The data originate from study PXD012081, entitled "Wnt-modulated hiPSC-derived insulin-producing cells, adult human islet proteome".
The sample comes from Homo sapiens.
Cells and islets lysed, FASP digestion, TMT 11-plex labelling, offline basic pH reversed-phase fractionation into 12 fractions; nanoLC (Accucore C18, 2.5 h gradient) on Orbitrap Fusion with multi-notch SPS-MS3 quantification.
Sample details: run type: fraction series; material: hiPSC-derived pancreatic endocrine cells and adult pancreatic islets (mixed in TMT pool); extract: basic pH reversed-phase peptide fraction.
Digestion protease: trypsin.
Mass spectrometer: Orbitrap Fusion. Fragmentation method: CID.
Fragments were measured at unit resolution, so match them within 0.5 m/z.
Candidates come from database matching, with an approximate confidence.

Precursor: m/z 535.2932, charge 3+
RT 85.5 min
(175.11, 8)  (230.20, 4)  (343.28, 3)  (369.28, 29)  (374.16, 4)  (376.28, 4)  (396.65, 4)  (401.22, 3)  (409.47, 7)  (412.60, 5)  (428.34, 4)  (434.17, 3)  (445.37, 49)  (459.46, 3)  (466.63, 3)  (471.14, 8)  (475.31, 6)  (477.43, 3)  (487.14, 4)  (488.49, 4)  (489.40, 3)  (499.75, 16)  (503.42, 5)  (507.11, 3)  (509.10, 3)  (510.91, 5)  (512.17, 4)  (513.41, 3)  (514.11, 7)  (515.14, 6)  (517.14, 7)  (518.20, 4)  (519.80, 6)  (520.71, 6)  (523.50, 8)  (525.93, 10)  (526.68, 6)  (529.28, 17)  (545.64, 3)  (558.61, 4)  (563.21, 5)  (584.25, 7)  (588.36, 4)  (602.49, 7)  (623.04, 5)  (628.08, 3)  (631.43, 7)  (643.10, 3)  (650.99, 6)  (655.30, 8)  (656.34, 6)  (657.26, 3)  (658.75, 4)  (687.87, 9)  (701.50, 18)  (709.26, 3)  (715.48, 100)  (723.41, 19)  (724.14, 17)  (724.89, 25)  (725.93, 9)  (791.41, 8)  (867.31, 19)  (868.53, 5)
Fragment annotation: {"175.11": "y1 +R", "401.22": "y3 +PE", "514.11": "y4 +L", "628.08": "y6 +GG", "343.28": "b1 +(tmt)-I", "471.14": "b2 +Q", "584.25": "b3 +I", "655.30": "b4 +A", "445.37": "b6(2+) +PD(na)", "715.48": "b12(2+)", "529.28": "p-H2O(3+)"}
Best candidate: (tmt)-IQIAPDSGGLPER + a sodium ion in place of a proton (+21.982 Da) (site open) - 0.90
From protein: Far upstream element-binding protein 1 (FUBP1, Q96AE4)
Protein's organism: Homo sapiens
Observed mass: 1602.858 Da